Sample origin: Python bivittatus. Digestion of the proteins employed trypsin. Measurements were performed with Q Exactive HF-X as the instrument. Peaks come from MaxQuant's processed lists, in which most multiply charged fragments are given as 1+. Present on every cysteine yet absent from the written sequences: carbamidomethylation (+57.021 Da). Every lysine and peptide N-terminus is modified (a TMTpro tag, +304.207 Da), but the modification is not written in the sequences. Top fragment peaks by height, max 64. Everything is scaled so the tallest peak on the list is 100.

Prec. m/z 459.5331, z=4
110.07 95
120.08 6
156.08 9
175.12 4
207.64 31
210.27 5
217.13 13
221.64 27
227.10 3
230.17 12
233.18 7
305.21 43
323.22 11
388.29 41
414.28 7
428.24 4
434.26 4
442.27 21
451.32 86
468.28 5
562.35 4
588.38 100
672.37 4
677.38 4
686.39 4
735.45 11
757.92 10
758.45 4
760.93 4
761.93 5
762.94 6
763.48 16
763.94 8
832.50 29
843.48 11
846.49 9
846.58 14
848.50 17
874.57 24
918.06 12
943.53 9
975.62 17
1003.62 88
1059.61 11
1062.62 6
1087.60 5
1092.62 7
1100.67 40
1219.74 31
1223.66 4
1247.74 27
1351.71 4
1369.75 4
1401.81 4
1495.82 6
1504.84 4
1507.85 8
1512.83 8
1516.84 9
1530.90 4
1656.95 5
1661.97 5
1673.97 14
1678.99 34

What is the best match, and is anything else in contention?
* HKEPFHK: very strong, 99%

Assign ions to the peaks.
mz,ion
451.32,y1
588.38,y2
735.45,y3
832.50,y4
442.27,b1
221.64,b1^2
874.57,b2
1003.62,b3
1100.67,b4
1247.74,b5
943.53,y5-H2O
414.28,a1
846.58,a2
975.62,a3
1219.74,a5
918.06,precursor^2
227.10,int EP
562.35,int KE
110.07,imm. H
120.08,imm. F
305.21,tag ion

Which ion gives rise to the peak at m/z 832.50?
The peak at m/z 832.50 is y4: the last 4 residues (PFHK), charge 1+.

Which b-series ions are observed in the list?
b1, b2, b3, b4 and b5.

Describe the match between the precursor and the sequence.
That is an error of -0.1 ppm, since the calculated m/z is 459.5332.

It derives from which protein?
leucine--tRNA ligase (LARS2, A0A9F2NQ82), residues 586 to 592.